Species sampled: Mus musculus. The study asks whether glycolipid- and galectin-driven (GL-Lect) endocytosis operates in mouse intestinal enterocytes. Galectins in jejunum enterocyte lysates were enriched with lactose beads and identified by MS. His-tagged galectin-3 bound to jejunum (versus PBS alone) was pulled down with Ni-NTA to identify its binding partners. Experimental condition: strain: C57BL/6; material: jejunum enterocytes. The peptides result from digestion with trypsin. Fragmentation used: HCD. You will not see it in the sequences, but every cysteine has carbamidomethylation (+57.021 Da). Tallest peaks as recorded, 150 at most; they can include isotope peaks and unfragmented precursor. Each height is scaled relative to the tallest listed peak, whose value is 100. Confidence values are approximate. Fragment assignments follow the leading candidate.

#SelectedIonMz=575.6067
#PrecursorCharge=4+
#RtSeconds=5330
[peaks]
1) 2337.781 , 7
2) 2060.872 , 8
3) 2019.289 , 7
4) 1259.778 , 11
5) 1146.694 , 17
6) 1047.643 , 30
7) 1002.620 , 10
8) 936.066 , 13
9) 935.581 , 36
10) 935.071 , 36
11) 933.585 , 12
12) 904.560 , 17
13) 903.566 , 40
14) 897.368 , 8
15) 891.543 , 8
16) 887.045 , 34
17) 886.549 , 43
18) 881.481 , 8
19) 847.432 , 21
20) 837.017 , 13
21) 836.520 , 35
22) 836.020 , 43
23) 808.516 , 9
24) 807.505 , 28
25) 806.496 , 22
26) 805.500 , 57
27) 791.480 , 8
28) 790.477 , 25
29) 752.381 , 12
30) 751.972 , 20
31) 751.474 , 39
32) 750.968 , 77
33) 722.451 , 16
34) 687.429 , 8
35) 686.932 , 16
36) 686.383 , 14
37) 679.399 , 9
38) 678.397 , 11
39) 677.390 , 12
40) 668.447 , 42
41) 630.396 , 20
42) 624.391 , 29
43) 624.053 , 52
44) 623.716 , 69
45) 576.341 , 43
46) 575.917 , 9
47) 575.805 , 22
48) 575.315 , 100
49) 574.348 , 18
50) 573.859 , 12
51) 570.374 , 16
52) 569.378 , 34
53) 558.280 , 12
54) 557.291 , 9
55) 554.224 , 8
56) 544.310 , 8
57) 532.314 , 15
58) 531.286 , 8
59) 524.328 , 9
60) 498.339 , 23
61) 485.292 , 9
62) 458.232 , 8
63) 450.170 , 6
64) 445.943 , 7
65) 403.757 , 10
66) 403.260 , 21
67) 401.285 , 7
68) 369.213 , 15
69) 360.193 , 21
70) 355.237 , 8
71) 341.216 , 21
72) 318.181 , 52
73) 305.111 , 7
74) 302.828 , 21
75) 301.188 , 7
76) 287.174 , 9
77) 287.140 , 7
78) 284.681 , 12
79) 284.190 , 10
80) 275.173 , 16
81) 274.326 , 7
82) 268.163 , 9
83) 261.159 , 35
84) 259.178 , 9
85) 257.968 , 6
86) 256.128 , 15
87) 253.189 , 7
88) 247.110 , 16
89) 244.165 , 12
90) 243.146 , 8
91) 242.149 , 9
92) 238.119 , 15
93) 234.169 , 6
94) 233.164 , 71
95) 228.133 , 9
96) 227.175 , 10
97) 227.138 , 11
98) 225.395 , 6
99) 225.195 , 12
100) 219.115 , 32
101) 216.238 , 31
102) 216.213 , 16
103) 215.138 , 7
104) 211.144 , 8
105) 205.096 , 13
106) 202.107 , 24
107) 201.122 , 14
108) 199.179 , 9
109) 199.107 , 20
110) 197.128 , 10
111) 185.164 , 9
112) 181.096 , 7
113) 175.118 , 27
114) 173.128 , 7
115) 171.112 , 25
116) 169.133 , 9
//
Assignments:
y1 175.118
y3 401.285
y4 498.339
y5 569.378
y6 668.447
y7 805.500
y7++ 403.260
y8 933.585
y9 1047.643
y9++ 524.328
y10 1146.694
y10++ 573.859
y11 1259.778
y11++ 630.396
y12++ 686.932
y13++ 722.451
y14++ 750.968
y15++ 807.505
y16++ 836.020
y17++ 886.549
y18++ 935.071
y18+++ 623.716
b2 261.159
b3 318.181
b7 686.383
b2-H2O 243.146
a2 233.164
int GL 171.112
int PT-H2O 181.096
int PT 199.107
int LL-CO 199.179
int FG 205.096
int LP 211.144
int LL 227.175
int GLG 228.133
int PTG-H2O 238.119
int LGA 242.149
int PTG 256.128
int GLP 268.163
int GLPT 369.213
a2 iso1 234.169
y18+++ iso1 624.053
y18+++ iso2 624.391
y12++ iso1 687.429
y14++ iso1 751.474
y14++ iso2 751.972
y7 iso1 806.496
y16++ iso1 836.520
y16++ iso2 837.017
y17++ iso1 887.045
y18++ iso1 935.581
Rank 1: IFGLPTGLGALLVNKHVAPLLR (very strong)
Chemical formula: C109H183N29O25 | Calculated monoisotopic mass: 2298.3940 Da | Explained intensity: 58% | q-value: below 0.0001 | Neutral mass: 2298.398 Da | Residues the ladder does not order: I1-F2